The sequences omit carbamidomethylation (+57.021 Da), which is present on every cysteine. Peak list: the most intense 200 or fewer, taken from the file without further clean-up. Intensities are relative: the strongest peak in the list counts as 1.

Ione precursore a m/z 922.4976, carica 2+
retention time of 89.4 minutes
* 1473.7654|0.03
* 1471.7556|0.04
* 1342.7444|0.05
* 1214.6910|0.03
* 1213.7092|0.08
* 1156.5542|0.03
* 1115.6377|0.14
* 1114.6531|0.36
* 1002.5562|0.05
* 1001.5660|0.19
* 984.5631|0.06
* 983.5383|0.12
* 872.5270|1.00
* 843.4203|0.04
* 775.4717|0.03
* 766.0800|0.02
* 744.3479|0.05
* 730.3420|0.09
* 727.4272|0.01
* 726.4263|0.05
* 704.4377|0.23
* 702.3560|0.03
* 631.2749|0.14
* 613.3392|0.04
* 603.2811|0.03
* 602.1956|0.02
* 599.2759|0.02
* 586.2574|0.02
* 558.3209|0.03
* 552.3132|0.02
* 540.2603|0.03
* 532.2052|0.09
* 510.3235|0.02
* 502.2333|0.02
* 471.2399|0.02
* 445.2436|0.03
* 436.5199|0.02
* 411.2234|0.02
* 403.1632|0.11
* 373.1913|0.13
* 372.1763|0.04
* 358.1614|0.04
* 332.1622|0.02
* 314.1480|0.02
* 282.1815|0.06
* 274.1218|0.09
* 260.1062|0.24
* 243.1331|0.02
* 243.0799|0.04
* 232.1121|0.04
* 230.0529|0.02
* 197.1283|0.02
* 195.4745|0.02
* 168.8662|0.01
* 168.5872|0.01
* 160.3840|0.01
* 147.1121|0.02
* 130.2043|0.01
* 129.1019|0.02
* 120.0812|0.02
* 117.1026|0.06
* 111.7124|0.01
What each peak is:
| m/z | ion |
|---|---|
| 147.1121 | y1 |
| 704.4377 | y6 |
| 775.4717 | y7 |
| 872.5270 | y8 |
| 1001.5660 | y9 |
| 1114.6531 | y10 |
| 1213.7092 | y11 |
| 1342.7444 | y12 |
| 260.1062 | b2 |
| 373.1913 | b3 |
| 502.2333 | b4 |
| 631.2749 | b5 |
| 730.3420 | b6 |
| 843.4203 | b7 |
| 129.1019 | y1-18 |
| 983.5383 | y9-18 |
| 232.1121 | a2 |
| 603.2811 | a5 |
| 243.1331 | internal LE |
| 274.1218 | internal CL |
| 314.1480 | internal PSF-18 |
| 332.1622 | internal PSF |
| 358.1614 | internal EEV |
| 372.1763 | internal LEE |
| 403.1632 | internal CLE |
| 411.2234 | internal LEPA |
| 445.2436 | internal PSFL |
| 532.2052 | internal CLEE |
| 120.0812 | Imm-F |
Candidate: VCLEEVLEPAPSFLLK
Confidence in the match: almost certain, 99%
Monoisotopic mass: 1842.9801 Da
Mass error: +0.3 ppm
Protein: Dynein heavy chain at 62B (Dhc62B, Q7KVA7)
Protein positions: 1525-1540
Organism: Drosophila melanogaster

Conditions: The sample was taken from Drosophila melanogaster. Conditions of this sample: strain: w1118; material: sperm from seminal vesicles; time: 7 days old; medium: cornmeal medium. The protease here was trypsin. Which instrument? Q Exactive.